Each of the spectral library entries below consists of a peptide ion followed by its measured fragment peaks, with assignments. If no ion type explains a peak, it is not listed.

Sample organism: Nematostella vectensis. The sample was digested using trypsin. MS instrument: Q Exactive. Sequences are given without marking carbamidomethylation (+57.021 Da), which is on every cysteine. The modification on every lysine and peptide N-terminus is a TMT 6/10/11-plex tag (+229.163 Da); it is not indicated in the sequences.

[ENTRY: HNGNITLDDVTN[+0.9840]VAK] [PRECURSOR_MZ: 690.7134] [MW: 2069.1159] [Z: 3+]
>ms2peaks
mass_to_charge 110.0711 y 229 ann Imm-H
mass_to_charge 173.1284 y 30 ann int VT-CO
mass_to_charge 187.1069 y 108 ann int DV-CO
mass_to_charge 187.1433 y 498 ann int IT-CO
mass_to_charge 197.1278 y 28 ann int IT-H2O
mass_to_charge 201.1229 y 64 ann int VT
mass_to_charge 203.0660 y 52 ann int DD-CO
mass_to_charge 215.1023 y 46 ann int DV
mass_to_charge 215.1381 y 212 ann int IT
mass_to_charge 217.0808 y 101 ann int TN[+0.9840]
mass_to_charge 229.1174 y 43 ann int LD
mass_to_charge 230.1693 y 535 ann tag ion
mass_to_charge 231.0604 y 48 ann int DD
mass_to_charge 241.1399 y 31 ann b2++
mass_to_charge 269.6491 y 37 ann b3++
mass_to_charge 298.1391 y 41 ann int DVT-H2O
mass_to_charge 316.1498 y 78 ann int DVT
mass_to_charge 318.1575 y 36 ann b4-NH3++
mass_to_charge 330.1647 y 36 ann int TLD
mass_to_charge 344.1444 y 81 ann int LDD
mass_to_charge 367.2274 y 121 ann b1
mass_to_charge 376.2742 y 604 ann y1
mass_to_charge 445.1916 y 114 ann int TLDD
mass_to_charge 447.3109 y 934 ann y2
mass_to_charge 490.2795 y 46 ann b7++
mass_to_charge 538.2948 y 55 ann b3
mass_to_charge 546.3793 y 368 ann y3
mass_to_charge 624.3390 y 36 ann a4
mass_to_charge 652.3339 y 903 ann b4
mass_to_charge 661.4050 y 342 ann y4
mass_to_charge 705.3589 y 31 ann b11++
mass_to_charge 737.4218 y 352 ann a5
mass_to_charge 744.4440 y 42 ann y5-H2O
mass_to_charge 762.4524 y 513 ann y5
mass_to_charge 765.4166 y 616 ann b5
mass_to_charge 848.4537 y 1000 ann b6-H2O
mass_to_charge 861.5220 y 57 ann y6
mass_to_charge 866.4644 y 423 ann b6
mass_to_charge 961.5350 y 124 ann b7-H2O
mass_to_charge 976.5542 y 60 ann y7
mass_to_charge 979.5522 y 60 ann b7
mass_to_charge 1091.5757 y 70 ann y8
mass_to_charge 1094.5759 y 200 ann b8
mass_to_charge 1191.5948 y 79 ann b9-H2O
mass_to_charge 1209.6001 y 636 ann b9
Probability correct: 99%

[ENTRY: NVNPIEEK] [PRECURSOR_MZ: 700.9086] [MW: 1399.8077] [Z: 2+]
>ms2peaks
mass_to_charge 183.1485 y 35 ann int PI-CO
mass_to_charge 211.1431 y 19 ann int PI
mass_to_charge 212.1020 y 23 ann int NP
mass_to_charge 230.1692 y 1000 ann tag ion
mass_to_charge 316.2168 y 141 ann a1
mass_to_charge 325.1856 y 17 ann int NPI
mass_to_charge 340.1858 y 35 ann int PIE
mass_to_charge 344.2116 y 651 ann b1
mass_to_charge 376.2741 y 385 ann y1
mass_to_charge 415.2851 y 306 ann a2
mass_to_charge 422.7513 y 20 ann y5++
mass_to_charge 443.2795 y 440 ann b2
mass_to_charge 469.2281 y 18 ann int PIEE
mass_to_charge 505.3158 y 276 ann y2
mass_to_charge 529.3274 y 125 ann a3
mass_to_charge 540.2955 y 43 ann b3-NH3
mass_to_charge 557.3223 y 679 ann b3
mass_to_charge 616.3484 y 50 ann y3-H2O
mass_to_charge 634.3583 y 293 ann y3
mass_to_charge 654.3741 y 84 ann b4
mass_to_charge 691.9033 y 87 ann prec-H2O++
mass_to_charge 692.3946 y 411 ann prec-NH3++
mass_to_charge 739.4617 y 57 ann a5
mass_to_charge 747.4421 y 79 ann y4
mass_to_charge 767.4581 y 124 ann b5
mass_to_charge 826.4817 y 29 ann y5-H2O
mass_to_charge 844.4936 y 809 ann y5
mass_to_charge 868.5025 y 26 ann a6
mass_to_charge 879.4728 y 28 ann b6-NH3
mass_to_charge 896.5005 y 154 ann b6
mass_to_charge 940.5284 y 24 ann y6-H2O
mass_to_charge 941.5098 y 47 ann y6-NH3
mass_to_charge 958.5354 y 305 ann y6
mass_to_charge 997.5452 y 20 ann a7
mass_to_charge 1025.5413 y 105 ann b7
mass_to_charge 1057.6030 y 151 ann y7
Probability correct: 99%

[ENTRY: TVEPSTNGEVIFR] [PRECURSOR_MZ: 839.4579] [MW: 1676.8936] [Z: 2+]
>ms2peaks
mass_to_charge 102.0552 y 55 ann Imm-E
mass_to_charge 112.0871 y 82 ann Imm-R-NH3
mass_to_charge 120.0807 y 174 ann Imm-F
mass_to_charge 158.0922 y 116 ann y1-NH3
mass_to_charge 175.1187 y 647 ann y1
mass_to_charge 230.1699 y 1000 ann tag ion
mass_to_charge 286.1396 y 37 ann int PST
mass_to_charge 303.2221 y 207 ann a1
mass_to_charge 305.1603 y 111 ann y2-NH3
mass_to_charge 322.1867 y 98 ann y2
mass_to_charge 331.2172 y 532 ann b1
mass_to_charge 400.1824 y 37 ann int PSTN
mass_to_charge 402.2907 y 164 ann a2
mass_to_charge 412.2758 y 74 ann b2-H2O
mass_to_charge 418.2448 y 47 ann y3-NH3
mass_to_charge 430.2858 y 350 ann b2
mass_to_charge 435.2698 y 45 ann y3
mass_to_charge 531.3332 y 168 ann a3
mass_to_charge 534.3390 y 195 ann y4
mass_to_charge 559.3280 y 711 ann b3
mass_to_charge 743.4157 y 59 ann b5
mass_to_charge 958.5041 y 37 ann b7
mass_to_charge 1015.5224 y 142 ann b8
mass_to_charge 1022.5202 y 39 ann y9
mass_to_charge 1102.5594 y 56 ann y10-NH3
mass_to_charge 1119.5760 y 446 ann y10
mass_to_charge 1144.5640 y 146 ann b9
mass_to_charge 1243.6267 y 55 ann b10
mass_to_charge 1248.6185 y 74 ann y11
mass_to_charge 1347.6790 y 49 ann y12
Probability correct: 99%